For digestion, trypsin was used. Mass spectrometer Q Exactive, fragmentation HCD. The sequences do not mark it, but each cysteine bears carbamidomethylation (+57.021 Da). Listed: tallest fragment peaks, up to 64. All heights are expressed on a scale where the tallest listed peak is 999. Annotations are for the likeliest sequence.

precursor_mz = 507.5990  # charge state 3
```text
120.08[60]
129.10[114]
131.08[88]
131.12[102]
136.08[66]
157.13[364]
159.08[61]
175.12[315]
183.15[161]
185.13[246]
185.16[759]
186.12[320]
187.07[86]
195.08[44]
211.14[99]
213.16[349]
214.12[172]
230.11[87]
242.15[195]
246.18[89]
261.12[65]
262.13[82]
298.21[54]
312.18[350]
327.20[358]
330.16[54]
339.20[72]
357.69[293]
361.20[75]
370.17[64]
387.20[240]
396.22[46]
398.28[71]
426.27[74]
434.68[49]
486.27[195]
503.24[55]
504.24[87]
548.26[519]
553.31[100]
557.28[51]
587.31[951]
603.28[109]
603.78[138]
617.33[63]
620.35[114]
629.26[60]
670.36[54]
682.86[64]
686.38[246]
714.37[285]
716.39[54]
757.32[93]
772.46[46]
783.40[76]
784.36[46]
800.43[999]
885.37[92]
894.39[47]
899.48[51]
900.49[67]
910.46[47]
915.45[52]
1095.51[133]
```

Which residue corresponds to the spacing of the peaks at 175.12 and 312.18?
The interval measures 137.06 and matches histidine (H), residue mass 137.06.

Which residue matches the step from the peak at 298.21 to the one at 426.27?
Spacing 128.06 -> glutamine (Q), residue mass 128.06.

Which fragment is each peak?
157.13 [a2], 175.12 [y1], 185.13 [b2], 298.21 [b3], 312.18 [y2], 339.20 [internal LQP], 398.28 [a4], 426.27 [b4], 434.68 [y7-NH3++], 548.26 [y9++], 603.28 [y10-H2O++], 603.78 [y10-NH3++], 629.26 [y5], 757.32 [y6], 885.37 [y7], 1095.51 [y9]

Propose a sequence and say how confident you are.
{"ALLQPLQQDSDHR": "very strong, 99%"}
Probable co-eluting peptide: LVNVTVPDR, 2+, precursor 506.79. Ions: 213.16 [b2], 327.20 [b3], 387.20 [y3], 486.27 [y4], 587.31 [y5], 686.38 [y6], 800.43 [y7]